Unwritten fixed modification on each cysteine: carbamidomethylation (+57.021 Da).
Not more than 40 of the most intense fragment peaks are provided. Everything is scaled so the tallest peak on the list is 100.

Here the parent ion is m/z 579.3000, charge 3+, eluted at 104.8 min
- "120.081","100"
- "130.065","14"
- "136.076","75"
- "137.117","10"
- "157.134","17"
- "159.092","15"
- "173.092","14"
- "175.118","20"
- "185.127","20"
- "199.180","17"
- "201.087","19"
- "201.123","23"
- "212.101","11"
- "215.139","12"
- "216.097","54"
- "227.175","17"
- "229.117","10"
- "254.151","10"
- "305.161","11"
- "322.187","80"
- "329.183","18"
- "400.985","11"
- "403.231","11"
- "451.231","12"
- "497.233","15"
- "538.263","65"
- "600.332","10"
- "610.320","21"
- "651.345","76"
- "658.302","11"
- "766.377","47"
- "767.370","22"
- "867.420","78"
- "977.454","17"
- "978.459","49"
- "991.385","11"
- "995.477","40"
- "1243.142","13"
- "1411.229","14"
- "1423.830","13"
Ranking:
- EAVSQLLQTDLSEFR 0.99
Modified residues: none | Formula: C75H122N20O27 | Calculated mass: 1734.8788 Da | Error: -0.4 ppm | Share of listed intensity explained: 73% | Protein match: Protein phosphatase 1F (PPM1F, P49593) | Protein's organism: Homo sapiens
Fragment ions: 120.081 is F immonium, 173.092 is a2, 175.118 is y1, 199.180 is internal LL-28, 201.087 is b2, 201.123 is internal LS, 216.097 is internal SQ, 227.175 is internal LL, 229.117 is internal DL, 305.161 is y2-17, 322.187 is y2, 329.183 is internal SQL, 451.231 is y3, 497.233 is b5-18, 538.263 is y4, 610.320 is b6-18, 651.345 is y5, 766.377 is y6, 867.420 is y7, 977.454 is y8-18, 978.459 is y8-17, 995.477 is y8

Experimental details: The origin of the sample is Homo sapiens. Experimental condition: material: cultured cells; fraction: HILIC fraction 8. Peptides were fragmented with HCD.